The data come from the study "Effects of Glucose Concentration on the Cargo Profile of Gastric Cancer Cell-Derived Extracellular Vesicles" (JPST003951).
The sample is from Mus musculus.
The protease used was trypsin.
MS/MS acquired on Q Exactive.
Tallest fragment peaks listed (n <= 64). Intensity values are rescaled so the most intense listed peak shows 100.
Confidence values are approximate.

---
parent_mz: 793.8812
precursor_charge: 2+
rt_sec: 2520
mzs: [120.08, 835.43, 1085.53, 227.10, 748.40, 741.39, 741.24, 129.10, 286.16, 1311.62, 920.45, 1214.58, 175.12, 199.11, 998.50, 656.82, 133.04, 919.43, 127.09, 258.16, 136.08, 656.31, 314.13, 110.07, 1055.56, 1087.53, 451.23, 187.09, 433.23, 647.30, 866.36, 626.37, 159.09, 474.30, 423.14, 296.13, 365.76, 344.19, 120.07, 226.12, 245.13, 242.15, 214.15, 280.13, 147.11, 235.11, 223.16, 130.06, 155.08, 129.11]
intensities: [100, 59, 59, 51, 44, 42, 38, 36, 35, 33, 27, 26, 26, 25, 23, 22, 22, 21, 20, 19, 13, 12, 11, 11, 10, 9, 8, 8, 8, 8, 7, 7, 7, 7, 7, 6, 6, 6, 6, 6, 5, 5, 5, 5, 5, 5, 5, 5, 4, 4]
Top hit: GAFPESYSPTVFER - secure
Molecular formula: C73H103N17O23
Mass error: +4.1 ppm
Share of listed intensity explained: 58%
Species: Mus musculus
Neutral mass: 1585.748 Da
Order not shown by the fragments: G1-F3, P9-V11, F12-E13
Ion assignments:
| m/z | ion |
|---|---|
| 120.08 | imm F |
| 136.08 | imm Y |
| 175.12 | y1 |
| 199.11 | internal PT |
| 227.10 | internal PE |
| 245.13 | internal FP |
| 286.16 | y2-H2O |
| 296.13 | internal PES-H2O |
| 314.13 | internal PES |
| 433.23 | y3-H2O |
| 451.23 | y3 |
| 656.31 | y11^2 |
| 748.40 | y6 |
| 835.43 | y7 |
| 998.50 | y8 |
| 1085.53 | y9 |
| 1214.58 | y10 |
| 1311.62 | y11 |